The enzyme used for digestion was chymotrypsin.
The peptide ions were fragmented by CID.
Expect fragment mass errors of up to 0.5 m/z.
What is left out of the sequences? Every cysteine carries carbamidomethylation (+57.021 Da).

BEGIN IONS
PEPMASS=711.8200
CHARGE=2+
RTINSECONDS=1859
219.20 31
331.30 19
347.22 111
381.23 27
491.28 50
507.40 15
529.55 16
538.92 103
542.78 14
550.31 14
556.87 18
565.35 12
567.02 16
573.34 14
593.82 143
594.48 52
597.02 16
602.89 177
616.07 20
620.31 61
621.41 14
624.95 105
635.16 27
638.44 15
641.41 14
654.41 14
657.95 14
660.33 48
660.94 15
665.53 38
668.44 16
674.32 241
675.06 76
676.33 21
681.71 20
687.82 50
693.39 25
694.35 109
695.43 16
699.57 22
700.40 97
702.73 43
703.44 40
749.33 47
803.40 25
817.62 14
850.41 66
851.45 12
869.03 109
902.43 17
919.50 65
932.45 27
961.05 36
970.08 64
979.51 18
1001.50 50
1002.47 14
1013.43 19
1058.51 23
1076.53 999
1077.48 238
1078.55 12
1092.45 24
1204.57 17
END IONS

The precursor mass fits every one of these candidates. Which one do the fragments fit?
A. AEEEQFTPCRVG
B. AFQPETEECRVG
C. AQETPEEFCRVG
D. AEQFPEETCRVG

It's B: AFQPETEECRVG. Matched b and y ions stand at 7 for A, 19 for B, 8 for C and 10 for D.

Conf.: very strong
Peaks accounted for: b2 at 219.20 | b3 at 347.22 | y4 at 491.28 | y9++ at 538.92 | y10-H2O++ at 593.82 | y10++ at 602.89 | y5 at 620.31 | y5 iso1 at 621.41 | b10++ at 624.95 | b6 at 674.32 | y11++ at 676.33 | y6 at 749.33 | b7 at 803.40 | y7 at 850.41 | y7 iso1 at 851.45 | b8 at 932.45 | y9-H2O at 1058.51 | y9 at 1076.53 | y9 iso1 at 1077.48 | b9 at 1092.45